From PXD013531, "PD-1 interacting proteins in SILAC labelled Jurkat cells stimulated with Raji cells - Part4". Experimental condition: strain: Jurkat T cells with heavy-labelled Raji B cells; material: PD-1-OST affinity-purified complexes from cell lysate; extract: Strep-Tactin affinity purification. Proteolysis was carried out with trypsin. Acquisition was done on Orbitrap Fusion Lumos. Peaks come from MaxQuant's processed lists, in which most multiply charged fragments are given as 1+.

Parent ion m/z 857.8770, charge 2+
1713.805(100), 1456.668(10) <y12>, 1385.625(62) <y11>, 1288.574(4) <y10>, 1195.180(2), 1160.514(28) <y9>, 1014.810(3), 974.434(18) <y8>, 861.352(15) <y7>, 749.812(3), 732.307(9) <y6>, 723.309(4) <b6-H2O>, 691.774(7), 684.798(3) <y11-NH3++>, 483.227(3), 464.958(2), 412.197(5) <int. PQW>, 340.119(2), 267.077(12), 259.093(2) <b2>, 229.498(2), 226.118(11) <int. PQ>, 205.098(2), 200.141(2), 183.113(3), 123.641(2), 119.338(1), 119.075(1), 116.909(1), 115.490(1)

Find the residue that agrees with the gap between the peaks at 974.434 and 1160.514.
That is a gap of 186.080, so it matches tryptophan (W) (residue mass 186.079).

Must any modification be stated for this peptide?
Yes, this peptide carries carbamidomethylation on C12 and a heavy SILAC label on K14.

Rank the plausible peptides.
EEAPQWLESDSC[Carbamidomethyl]QK[Label:13C(6)15N(2)]
Posterior probability: 0.99

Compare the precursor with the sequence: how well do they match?
Error -0.1 ppm vs. calculated m/z 857.8771.

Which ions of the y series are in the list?
y6, y7, y8, y9, y10, y11 and y12.

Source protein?
WD repeat and FYVE domain-containing protein 1 (WDFY1, Q8IWB7), residues 276 to 289.

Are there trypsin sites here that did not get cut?
The peptide contains none.